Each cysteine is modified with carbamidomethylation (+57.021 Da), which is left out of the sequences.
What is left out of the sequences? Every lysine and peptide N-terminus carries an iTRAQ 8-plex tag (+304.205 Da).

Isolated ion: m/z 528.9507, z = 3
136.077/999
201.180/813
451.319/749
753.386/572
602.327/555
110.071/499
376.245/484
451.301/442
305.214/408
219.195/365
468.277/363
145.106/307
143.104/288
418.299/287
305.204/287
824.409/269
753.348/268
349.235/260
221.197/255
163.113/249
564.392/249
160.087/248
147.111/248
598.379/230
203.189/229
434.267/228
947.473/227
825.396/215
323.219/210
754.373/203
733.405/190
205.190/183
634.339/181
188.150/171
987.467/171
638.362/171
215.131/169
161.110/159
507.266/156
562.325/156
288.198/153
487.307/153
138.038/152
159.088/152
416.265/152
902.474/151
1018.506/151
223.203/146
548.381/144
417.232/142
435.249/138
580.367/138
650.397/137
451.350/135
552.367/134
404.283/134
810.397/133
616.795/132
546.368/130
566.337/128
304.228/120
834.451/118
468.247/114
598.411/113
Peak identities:
m/z 451.319: y1
m/z 598.379: y2
m/z 376.245: b1
m/z 638.362: b3
m/z 753.386: b4
m/z 824.409: b5
m/z 987.467: b6
m/z 580.367: y2-H2O
m/z 136.077: Y immonium
m/z 305.214: tag ion
Proposed peptide: AFDN[Deamidated]AYFK (98%)
PTMs: deamidation on N4; Formula: C61[13C]14H109N15[15N]2O20; Calculated mass: 1583.8445 Da; Bond coverage: 6 of 7; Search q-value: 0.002; Neutral mass: 1583.830 Da; Order not shown by the fragments: F2-D3

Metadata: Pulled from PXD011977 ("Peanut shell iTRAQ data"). The sample was prepared from Arachis hypogaea. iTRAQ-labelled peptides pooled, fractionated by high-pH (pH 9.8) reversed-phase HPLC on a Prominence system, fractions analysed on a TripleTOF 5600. Conditions of this sample: run type: fraction series; material: shell; extract: high-pH reversed-phase peptide fraction; itraq channels: mixed treatment conditions. Protein cleavage by trypsin. The experiment used TripleTOF 5600 as its mass spectrometer.